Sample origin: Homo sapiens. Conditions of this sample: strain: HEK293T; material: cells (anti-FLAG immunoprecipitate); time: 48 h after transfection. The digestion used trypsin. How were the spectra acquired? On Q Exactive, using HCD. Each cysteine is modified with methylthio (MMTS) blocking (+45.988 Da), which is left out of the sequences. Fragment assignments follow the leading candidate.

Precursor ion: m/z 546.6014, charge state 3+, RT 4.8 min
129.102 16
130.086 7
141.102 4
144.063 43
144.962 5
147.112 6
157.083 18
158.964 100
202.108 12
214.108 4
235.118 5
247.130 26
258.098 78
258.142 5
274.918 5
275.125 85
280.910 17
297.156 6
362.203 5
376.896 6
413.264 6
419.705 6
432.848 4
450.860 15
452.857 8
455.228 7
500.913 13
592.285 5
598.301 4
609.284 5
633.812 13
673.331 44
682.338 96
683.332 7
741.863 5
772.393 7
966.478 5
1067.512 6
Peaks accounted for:
y1: 147.11
y3: 362.20
y6: 673.33
y7: 772.39
y8(2+): 455.23
y9: 966.48
y10: 1067.51
y12(2+): 633.81
y13(2+): 682.34
y14(3+): 500.91
b2: 275.13
y1-H2O: 129.10
y1-NH3: 130.09
y2-NH3: 258.14
y14-H2O(2+): 741.86
a2: 247.13
int(HP): 235.12
int(PAQ): 297.16
int(PAQTGH): 592.29
Possible peptides:
1) HHPAQTGHVSHSSQK [very high]
Mods: none | Share of listed intensity explained: 51% | Backbone bonds with an ion: 10 of 14 | Source protein: PHD finger protein 3 (PHF3, Q92576) | Protein positions: 611-625 | Observed mass: 1636.782 Da